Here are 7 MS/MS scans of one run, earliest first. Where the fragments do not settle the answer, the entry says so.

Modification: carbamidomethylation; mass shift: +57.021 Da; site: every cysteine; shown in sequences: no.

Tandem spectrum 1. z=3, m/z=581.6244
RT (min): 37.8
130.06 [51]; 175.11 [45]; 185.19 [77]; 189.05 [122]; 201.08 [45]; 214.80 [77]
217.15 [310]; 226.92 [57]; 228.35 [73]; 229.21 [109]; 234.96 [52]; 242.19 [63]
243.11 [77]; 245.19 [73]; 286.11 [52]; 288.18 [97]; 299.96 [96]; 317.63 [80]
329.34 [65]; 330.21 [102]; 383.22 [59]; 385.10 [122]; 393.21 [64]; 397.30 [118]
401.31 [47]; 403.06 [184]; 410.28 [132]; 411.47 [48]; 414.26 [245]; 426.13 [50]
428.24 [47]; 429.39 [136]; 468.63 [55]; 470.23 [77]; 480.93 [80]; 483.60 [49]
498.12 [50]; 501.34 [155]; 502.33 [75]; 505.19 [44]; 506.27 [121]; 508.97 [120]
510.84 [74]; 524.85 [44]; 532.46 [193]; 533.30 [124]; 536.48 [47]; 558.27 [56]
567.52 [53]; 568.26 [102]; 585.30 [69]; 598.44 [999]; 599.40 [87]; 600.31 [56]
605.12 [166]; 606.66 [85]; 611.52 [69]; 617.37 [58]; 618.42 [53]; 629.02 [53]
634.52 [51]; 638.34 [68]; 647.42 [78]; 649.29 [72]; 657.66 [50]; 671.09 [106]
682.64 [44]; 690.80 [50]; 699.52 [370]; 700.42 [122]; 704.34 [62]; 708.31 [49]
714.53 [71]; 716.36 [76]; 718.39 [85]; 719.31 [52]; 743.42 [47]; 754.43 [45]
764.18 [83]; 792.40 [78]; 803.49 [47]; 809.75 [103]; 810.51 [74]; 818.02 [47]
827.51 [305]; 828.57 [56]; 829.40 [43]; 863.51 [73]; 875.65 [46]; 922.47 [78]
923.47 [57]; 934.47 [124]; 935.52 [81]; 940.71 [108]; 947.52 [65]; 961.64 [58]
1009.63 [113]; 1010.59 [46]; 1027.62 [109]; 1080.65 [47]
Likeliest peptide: SEADIEASLQTPSPAAR (0.99)
Backbone bonds with an ion: 11 of 16
Peak annotations: 175.11 y1, 189.05 a2, 217.15 b2, 229.21 y2-NH3, 288.18 b3, 299.96 y6++, 385.10 b4-H2O, 397.30 y4-NH3, 403.06 b4, 414.26 y4, 501.34 y5, 598.44 y6, 599.40 y6 isotope, 671.09 y13++, 699.52 y7, 700.42 y7 isotope, 716.36 b7, 764.18 y15++, 803.49 b8, 827.51 y8, 940.71 y9, 1009.63 y10-H2O, 1027.62 y10

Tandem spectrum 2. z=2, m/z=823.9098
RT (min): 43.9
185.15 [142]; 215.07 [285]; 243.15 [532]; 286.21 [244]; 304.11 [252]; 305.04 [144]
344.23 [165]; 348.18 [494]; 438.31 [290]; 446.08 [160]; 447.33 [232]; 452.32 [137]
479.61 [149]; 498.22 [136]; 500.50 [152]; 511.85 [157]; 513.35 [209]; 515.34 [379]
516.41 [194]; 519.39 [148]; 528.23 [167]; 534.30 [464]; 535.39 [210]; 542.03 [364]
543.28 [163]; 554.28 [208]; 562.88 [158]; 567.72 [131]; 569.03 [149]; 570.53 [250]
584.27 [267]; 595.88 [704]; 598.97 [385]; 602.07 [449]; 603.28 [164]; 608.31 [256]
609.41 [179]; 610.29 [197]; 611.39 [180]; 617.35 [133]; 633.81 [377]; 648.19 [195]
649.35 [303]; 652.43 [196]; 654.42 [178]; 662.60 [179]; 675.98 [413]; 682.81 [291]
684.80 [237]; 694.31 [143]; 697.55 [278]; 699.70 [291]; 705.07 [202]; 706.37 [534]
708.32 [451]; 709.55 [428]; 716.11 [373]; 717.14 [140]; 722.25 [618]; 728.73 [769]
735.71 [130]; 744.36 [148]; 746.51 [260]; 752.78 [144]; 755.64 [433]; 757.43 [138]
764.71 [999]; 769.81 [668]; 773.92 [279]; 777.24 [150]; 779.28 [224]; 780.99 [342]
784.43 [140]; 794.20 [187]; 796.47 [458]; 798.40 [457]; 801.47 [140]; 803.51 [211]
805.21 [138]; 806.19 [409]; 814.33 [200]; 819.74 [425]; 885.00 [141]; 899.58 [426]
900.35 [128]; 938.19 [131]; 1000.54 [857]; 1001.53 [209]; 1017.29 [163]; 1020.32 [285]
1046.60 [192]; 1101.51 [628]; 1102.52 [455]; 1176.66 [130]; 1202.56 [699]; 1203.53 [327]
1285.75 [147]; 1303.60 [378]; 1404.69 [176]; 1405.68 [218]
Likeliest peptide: LETTTTTTTYSVSNK (0.99)
Backbone bonds with an ion: 10 of 14
Peak annotations: 215.07 a2, 243.15 b2, 344.23 b3, 348.18 y3, 447.33 y4, 528.23 b5-H2O, 534.30 y5, 535.39 y5 isotope, 602.07 y11++, 652.43 y12++, 798.40 y7, 899.58 y8, 1000.54 y9, 1001.53 y9 isotope, 1101.51 y10, 1102.52 y10 isotope, 1202.56 y11, 1203.53 y11 isotope, 1303.60 y12, 1404.69 y13

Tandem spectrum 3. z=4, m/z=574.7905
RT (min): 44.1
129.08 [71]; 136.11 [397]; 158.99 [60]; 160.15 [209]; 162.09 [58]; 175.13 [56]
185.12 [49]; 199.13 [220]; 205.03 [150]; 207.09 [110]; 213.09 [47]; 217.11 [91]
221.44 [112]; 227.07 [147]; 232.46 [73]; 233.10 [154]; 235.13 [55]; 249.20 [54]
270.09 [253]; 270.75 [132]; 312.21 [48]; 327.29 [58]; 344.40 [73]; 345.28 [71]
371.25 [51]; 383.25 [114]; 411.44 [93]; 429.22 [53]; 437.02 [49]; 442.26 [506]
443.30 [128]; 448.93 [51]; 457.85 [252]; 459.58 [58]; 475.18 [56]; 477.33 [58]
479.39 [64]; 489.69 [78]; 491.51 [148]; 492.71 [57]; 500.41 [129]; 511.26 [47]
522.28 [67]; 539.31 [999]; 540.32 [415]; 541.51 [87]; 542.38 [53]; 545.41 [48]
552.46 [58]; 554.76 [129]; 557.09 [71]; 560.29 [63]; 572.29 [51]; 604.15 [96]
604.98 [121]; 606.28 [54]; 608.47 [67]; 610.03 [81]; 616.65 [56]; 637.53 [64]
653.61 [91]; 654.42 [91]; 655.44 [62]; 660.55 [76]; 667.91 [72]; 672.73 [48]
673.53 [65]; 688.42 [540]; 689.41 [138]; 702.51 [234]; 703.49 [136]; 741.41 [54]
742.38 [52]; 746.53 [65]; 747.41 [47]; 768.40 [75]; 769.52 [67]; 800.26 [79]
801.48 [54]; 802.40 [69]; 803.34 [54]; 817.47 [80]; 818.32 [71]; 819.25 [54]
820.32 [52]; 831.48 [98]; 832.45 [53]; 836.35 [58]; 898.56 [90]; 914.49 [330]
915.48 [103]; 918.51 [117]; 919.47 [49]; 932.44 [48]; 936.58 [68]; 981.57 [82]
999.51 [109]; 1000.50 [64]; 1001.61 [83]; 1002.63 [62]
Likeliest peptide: MTPTKPM[+15.9949]VVETFSEYPPLGR (0.65); M[+15.9949]TPTKPMVVETFSEYPPLGR (0.30)
Same sequence; the site is what is uncertain.
Peak annotations, taking the likeliest candidate: 136.11 imm(Y), 175.13 y1, 205.03 a2, 233.10 b2, 442.26 y4, 443.30 y4 isotope, 522.28 y5-NH3, 539.31 y5, 540.32 y5 isotope, 702.51 y6, 703.49 y6 isotope, 831.48 y7, 832.45 y7 isotope, 918.51 y8, 919.47 y8 isotope, 1001.61 b9, 1002.63 b9 isotope

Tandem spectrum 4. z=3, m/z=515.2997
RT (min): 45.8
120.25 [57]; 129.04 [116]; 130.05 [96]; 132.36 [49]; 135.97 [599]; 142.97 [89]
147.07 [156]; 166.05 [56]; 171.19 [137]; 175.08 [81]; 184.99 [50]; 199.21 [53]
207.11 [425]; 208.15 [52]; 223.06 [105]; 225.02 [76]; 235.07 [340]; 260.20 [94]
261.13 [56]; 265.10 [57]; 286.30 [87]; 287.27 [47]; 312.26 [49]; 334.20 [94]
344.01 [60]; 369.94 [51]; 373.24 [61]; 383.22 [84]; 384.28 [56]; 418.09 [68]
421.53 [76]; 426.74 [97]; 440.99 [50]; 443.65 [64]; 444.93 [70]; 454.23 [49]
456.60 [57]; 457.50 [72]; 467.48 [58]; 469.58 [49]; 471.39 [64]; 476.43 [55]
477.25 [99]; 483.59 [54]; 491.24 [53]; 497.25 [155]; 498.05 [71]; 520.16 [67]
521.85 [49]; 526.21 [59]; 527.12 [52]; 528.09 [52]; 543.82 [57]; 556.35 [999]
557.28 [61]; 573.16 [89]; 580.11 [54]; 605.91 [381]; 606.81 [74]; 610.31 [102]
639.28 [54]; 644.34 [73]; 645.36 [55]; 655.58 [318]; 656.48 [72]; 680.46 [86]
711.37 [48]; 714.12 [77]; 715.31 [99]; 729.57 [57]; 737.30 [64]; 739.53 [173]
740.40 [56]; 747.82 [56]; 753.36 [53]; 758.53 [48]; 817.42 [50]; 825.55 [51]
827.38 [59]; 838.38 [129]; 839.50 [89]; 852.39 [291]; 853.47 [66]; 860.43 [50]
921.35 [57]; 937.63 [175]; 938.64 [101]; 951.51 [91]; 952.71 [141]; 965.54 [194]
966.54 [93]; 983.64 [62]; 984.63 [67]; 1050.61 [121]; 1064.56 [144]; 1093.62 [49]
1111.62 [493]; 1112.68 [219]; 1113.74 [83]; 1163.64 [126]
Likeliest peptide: AYVVPQRVEELLK (0.99)
Backbone bonds with an ion: 7 of 12
Peak annotations: 129.04 y1-H2O, 135.97 imm(Y), 147.07 y1, 207.11 a2, 235.07 b2, 260.20 y2, 334.20 b3, 373.24 y3, 521.85 b9++, 556.35 y9++, 605.91 y10++, 655.58 y11++, 1111.62 y9, 1112.68 y9 isotope

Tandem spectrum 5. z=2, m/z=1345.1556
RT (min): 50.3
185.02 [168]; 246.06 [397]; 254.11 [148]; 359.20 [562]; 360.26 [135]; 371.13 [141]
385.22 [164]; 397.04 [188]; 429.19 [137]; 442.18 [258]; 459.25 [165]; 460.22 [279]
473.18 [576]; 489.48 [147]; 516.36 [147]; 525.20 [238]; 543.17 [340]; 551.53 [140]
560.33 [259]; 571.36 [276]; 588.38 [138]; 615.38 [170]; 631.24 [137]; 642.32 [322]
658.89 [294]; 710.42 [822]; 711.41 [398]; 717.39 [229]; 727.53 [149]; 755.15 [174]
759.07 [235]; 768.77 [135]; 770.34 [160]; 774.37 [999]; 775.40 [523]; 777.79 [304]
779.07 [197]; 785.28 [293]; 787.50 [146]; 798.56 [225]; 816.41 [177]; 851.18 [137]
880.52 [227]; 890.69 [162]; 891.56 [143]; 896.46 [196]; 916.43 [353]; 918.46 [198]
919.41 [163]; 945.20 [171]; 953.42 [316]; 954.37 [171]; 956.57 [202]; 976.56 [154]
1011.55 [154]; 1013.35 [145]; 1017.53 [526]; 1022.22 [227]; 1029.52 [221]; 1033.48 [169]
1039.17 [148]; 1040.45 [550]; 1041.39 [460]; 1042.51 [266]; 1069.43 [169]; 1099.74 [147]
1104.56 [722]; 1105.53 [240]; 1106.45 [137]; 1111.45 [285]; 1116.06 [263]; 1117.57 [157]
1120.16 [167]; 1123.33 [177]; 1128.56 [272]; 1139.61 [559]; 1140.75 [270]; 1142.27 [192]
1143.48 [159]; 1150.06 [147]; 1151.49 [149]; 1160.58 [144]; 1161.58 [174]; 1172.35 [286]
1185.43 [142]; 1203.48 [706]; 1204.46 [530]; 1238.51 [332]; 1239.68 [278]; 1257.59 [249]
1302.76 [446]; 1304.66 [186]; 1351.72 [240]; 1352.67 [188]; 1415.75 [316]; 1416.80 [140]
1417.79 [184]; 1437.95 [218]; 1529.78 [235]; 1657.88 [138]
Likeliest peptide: NMITGAAQMDGAILVVSGADGPM[+15.9949]PQTK (0.99)
Backbone bonds with an ion: 16 of 26
Peak annotations: 246.06 b2, 359.20 b3, 360.26 b3 isotope, 442.18 b4-H2O, 460.22 b4, 473.18 y4, 560.33 a6, 571.36 b6-NH3, 588.38 b6, 631.24 a7, 642.32 b7-NH3, 717.39 y6, 770.34 b8-NH3, 774.37 y7, 775.40 y7 isotope, 787.50 b8, 918.46 b9, 1017.53 y10, 1033.48 b10, 1104.56 y11, 1105.53 y11 isotope, 1161.58 b12, 1203.48 y12, 1204.46 y12 isotope, 1257.59 b13-NH3, 1302.76 y13, 1415.75 y14, 1416.80 y14 isotope

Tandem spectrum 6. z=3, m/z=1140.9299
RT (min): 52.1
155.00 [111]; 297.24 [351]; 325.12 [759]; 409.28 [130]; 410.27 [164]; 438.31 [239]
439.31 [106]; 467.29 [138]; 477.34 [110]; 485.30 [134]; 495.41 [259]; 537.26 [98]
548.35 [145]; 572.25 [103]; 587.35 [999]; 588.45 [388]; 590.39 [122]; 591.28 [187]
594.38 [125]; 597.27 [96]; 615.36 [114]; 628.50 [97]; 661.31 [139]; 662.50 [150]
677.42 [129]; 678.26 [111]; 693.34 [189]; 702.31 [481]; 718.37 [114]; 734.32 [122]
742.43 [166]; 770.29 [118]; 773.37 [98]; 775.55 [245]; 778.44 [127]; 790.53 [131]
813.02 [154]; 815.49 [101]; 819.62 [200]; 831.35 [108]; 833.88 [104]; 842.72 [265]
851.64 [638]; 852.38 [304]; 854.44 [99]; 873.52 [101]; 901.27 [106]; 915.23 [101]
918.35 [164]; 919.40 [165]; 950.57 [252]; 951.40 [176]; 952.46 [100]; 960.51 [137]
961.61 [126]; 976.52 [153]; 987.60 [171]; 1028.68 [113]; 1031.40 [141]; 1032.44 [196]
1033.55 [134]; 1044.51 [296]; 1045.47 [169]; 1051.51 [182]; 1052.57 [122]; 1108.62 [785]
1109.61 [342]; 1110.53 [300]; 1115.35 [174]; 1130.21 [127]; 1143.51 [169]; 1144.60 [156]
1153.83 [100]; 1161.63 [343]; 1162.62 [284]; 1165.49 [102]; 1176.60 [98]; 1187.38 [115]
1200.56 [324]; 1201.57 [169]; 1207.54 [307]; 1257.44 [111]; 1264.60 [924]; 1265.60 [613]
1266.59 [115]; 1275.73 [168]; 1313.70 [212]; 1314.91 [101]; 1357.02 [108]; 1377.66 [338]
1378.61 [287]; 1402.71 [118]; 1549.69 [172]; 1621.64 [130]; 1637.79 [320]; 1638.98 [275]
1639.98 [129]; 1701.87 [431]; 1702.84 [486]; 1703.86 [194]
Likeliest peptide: IISLYAEQNELQFAVPGGLIGVGTTM[+15.9949]DPTLTR (0.99)
Backbone bonds with an ion: 17 of 31; Protein match: protein-synthesizing GTPase (At1g04170, A0A384KBB6)
Peak annotations: 409.28 b4-H2O, 587.35 y5, 588.45 y5 isotope, 590.39 b5, 661.31 b6, 702.31 y6, 790.53 b7, 831.35 y7-H2O, 851.64 y17++, 901.27 y18++, 950.57 y8, 951.40 y8 isotope, 1032.44 b9, 1033.55 b9 isotope, 1051.51 y9, 1052.57 y9 isotope, 1108.62 y10, 1109.61 y10 isotope, 1143.51 b10-H2O, 1161.63 b10, 1162.62 b10 isotope, 1176.60 b23-H2O++, 1207.54 y11, 1264.60 y12, 1265.60 y12 isotope, 1377.66 y13, 1378.61 y13 isotope, 1402.71 b12, 1549.69 b13, 1701.87 y17, 1702.84 y17 isotope

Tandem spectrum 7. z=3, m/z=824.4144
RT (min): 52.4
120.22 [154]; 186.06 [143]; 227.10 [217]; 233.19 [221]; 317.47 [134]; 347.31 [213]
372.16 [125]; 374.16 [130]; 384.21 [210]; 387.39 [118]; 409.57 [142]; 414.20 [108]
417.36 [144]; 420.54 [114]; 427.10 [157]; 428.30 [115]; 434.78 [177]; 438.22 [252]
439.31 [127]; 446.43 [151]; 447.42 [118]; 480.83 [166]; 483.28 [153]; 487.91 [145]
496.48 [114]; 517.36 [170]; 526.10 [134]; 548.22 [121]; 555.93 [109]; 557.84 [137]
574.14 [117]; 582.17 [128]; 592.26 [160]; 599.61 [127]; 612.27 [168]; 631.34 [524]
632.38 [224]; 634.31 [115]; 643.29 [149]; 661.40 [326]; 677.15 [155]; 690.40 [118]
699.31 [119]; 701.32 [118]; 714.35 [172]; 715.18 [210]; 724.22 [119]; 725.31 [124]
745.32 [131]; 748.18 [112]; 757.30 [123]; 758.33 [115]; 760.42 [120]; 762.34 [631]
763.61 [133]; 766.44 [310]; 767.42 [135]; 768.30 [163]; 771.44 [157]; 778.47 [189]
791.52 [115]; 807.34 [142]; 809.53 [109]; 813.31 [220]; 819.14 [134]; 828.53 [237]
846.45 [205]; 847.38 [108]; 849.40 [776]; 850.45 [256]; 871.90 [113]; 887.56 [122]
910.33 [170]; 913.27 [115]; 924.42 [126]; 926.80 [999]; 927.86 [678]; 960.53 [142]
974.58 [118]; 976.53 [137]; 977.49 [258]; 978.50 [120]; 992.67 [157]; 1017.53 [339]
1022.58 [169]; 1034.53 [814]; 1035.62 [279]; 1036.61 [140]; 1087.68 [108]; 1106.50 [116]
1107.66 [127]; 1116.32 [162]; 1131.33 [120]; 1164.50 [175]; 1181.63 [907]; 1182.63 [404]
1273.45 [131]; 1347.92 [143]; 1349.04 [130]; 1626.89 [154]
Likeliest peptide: ANPEFSSLPSFLFGQSMGGAVSLK (0.99)
Backbone bonds with an ion: 11 of 23
Peak annotations: 120.22 imm(F), 186.06 b2, 347.31 y3, 384.21 a4, 446.43 y4, 517.36 y5, 631.34 y7, 632.38 y7 isotope, 762.34 y8, 846.45 b8 or b16-H2O++, 849.40 y9, 850.45 y9 isotope, 977.49 y10, 978.50 y10 isotope, 1017.53 y11-NH3, 1034.53 y11, 1035.62 y11 isotope, 1106.50 b22++, 1181.63 y12, 1182.63 y12 isotope

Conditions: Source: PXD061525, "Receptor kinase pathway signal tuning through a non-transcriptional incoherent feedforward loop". Sample species: Arabidopsis thaliana. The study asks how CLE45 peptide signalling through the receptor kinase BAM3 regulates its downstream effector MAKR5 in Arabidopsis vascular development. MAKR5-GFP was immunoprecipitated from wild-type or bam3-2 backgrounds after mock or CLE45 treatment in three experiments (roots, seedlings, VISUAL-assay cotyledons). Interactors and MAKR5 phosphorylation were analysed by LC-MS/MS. Sample conditions: treatment: CLE45 peptide; material: roots; dose: 20 nM; time: 3 h treatment; extract: anti-GFP immunoprecipitate, gel lane 15-250 kDa. Digestion protease: trypsin. Spectrometer: Orbitrap Fusion. Fragments were measured at unit resolution, so match them within 0.5 m/z.